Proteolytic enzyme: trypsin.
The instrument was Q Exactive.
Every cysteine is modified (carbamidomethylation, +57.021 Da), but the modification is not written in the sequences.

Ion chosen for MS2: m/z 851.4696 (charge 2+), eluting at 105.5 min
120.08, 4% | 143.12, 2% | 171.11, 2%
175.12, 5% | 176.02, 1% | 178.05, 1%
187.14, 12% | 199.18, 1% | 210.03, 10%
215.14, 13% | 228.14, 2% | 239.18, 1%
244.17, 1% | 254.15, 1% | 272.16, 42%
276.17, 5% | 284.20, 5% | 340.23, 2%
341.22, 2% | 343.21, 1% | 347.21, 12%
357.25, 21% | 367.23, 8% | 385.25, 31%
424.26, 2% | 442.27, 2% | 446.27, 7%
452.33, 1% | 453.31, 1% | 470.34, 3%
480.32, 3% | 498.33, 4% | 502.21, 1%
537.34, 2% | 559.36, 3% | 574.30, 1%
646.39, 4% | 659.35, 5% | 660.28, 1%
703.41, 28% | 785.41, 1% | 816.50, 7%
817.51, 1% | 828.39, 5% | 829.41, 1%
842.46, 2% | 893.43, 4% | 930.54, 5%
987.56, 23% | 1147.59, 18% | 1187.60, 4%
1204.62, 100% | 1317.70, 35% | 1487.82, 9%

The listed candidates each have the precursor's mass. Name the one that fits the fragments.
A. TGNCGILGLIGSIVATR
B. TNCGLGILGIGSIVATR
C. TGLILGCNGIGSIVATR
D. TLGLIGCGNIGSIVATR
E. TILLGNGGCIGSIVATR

D. Ion types: b and y; matched: 8 for A, 9 for B, 18 for C, 20 for D and 12 for E.

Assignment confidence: 99%
Labelled peaks:
y12: 1204.62
b3: 272.16
y13: 1317.70
b4: 385.25
y7: 703.41
y10: 987.56
a4: 357.25
y11: 1147.59
b2: 215.14
a2: 187.14
y3: 347.21
y15: 1487.82
b4-H2O: 367.23
y8: 816.50
y4: 446.27
y9: 930.54
int. LGL: 284.20
y13++: 659.35
y2: 276.17
y1: 175.12
b5: 498.33
y6: 646.39
y12-NH3: 1187.60
y5: 559.36
a5: 470.34
b5-H2O: 480.32
int. LG: 171.11
int. NI: 228.14
int. LG-CO: 143.12
int. GLIG: 341.22
b6-H2O: 537.34
prec-H2O++: 842.46
a3: 244.17
y11++: 574.30
b3-H2O: 254.15